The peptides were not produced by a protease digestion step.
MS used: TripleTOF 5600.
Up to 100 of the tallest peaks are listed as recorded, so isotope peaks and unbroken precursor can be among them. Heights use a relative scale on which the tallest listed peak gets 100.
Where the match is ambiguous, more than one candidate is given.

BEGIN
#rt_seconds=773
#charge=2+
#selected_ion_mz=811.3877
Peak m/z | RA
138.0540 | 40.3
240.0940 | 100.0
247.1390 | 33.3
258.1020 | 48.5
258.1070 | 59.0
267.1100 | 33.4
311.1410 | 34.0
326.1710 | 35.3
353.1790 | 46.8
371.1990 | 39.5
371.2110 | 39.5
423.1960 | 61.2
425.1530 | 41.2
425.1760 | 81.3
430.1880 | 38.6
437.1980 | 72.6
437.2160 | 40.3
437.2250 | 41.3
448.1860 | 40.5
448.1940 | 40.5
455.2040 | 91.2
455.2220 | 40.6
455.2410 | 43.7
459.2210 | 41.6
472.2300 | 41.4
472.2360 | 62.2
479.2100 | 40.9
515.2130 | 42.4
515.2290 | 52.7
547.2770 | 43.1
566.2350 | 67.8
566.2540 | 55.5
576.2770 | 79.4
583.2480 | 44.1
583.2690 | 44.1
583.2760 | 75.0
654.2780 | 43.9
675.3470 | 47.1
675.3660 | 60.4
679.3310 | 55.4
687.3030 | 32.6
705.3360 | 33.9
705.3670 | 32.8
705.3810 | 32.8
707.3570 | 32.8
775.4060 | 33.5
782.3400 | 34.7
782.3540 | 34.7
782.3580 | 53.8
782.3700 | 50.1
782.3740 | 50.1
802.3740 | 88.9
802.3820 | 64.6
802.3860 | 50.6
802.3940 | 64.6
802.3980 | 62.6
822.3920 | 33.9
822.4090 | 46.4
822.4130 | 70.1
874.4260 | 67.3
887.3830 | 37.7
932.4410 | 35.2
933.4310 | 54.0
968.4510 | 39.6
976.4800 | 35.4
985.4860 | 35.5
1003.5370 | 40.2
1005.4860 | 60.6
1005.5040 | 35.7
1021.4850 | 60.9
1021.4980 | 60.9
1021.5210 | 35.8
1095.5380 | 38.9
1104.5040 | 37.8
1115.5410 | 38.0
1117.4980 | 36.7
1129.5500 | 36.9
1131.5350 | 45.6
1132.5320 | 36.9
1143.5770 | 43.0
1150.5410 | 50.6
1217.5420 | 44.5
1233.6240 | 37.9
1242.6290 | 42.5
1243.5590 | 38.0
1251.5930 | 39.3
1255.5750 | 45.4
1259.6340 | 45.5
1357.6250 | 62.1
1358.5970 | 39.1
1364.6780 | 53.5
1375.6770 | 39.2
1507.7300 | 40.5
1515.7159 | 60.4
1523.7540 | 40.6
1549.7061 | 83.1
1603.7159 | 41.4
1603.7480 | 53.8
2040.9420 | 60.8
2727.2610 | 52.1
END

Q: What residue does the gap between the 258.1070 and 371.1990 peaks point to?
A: The interval measures 113.0920 and matches leucine or isoleucine (L/I), residue mass 113.0841.

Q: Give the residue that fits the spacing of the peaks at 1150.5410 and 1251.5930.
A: The residue matching the gap of 101.0520 is threonine (T), residue mass 101.0477.

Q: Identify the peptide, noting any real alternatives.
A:
#1 QELTEAQKGFQDVE, 0.99

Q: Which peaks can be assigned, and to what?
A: b2-18 (240.0940); b2 (258.1070); b3-18 (353.1790); b3 (371.1990); b4-17 (455.2220); b4 (472.2360); b5-18 (583.2690); b12-18^2+ (679.3310); b7-18 (782.3700); precursor-18^2+ (802.3820); y7 (822.3920); y8-18 (932.4410); y8-17 (933.4310); b9-17 (968.4510); b9 (985.4860); y9 (1021.4980); b10-17 (1115.5410); y10 (1150.5410); b11-18 (1242.6290); y11 (1251.5930); b12-18 (1357.6250); b12-17 (1358.5970); y12 (1364.6780)

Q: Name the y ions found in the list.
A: y7, y9, y10, y11 and y12.

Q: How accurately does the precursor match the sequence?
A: Calc. m/z 811.3888, error -1.4 ppm.